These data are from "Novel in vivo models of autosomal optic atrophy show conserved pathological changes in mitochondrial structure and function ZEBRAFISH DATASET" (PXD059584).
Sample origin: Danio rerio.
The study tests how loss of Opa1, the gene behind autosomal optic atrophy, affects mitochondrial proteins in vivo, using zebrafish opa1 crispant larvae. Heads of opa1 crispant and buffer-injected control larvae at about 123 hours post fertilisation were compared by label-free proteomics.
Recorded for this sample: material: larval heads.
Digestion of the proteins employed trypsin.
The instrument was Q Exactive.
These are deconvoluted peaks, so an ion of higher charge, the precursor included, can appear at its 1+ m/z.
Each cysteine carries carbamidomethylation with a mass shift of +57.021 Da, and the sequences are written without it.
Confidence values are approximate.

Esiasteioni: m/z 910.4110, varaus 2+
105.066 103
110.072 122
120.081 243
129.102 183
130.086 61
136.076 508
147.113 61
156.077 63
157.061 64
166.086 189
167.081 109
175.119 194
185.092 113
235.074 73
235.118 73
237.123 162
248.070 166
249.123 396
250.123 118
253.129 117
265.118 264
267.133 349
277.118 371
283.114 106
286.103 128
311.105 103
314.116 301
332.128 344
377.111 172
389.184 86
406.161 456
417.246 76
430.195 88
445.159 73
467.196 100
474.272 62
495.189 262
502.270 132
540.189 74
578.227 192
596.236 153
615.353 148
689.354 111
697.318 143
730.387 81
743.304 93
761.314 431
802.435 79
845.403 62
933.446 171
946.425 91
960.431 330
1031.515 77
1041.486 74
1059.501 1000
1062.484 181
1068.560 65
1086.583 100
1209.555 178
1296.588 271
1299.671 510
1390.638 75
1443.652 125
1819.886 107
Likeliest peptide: KMEIIDDDVPSM[Oxidation]YTF 0.65; alternatively KMEIIDDDVP[Oxidation]SMYTF 0.35
Localization is not certain.
Protein: Crystallin, beta B1,-like 2 (crybb1l2, A7E2K5)
Neutral mass: 1818.807 Da
Assignments (best match): 120.081 (Imm-F) | 136.076 (Imm-Y) | 166.086 (y1) | 249.123 (y2-H2O) | 267.133 (y2) | 314.116 (PSM[Oxidation]-H2O internal) | 332.128 (PSM[Oxidation] internal) | 389.184 (b3) | 430.195 (y3) | 445.159 (DDDV internal) | 474.272 (a4) | 495.189 (PSM[Oxidation]Y internal) | 502.270 (b4) | 596.236 (PSM[Oxidation]YT internal) | 615.353 (b5) | 697.318 (y6-CH4SO) | 730.387 (b6) | 743.304 (y6-H2O) | 761.314 (y6) | 845.403 (b7) | 960.431 (b8) | 1041.486 (b9-H2O) | 1059.501 (b9) | 1390.638 (b12)